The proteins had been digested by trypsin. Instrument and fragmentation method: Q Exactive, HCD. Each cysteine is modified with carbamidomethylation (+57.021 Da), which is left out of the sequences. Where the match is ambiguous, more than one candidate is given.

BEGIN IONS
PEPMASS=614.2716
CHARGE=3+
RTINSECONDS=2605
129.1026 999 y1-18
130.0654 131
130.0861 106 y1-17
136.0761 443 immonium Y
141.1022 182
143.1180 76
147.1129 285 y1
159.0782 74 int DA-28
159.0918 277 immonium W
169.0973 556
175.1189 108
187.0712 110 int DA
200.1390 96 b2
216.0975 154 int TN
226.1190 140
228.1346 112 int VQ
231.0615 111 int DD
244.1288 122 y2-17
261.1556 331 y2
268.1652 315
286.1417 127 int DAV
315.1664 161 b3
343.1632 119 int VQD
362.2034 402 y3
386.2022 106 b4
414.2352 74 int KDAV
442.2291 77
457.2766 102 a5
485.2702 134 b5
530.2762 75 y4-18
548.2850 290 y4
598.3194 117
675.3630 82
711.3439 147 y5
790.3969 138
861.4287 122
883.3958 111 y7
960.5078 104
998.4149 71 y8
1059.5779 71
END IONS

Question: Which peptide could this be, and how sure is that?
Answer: AKDAVQDDDGDYWTNK
Estimated probability: 99%

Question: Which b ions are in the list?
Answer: b2, b3, b4 and b5.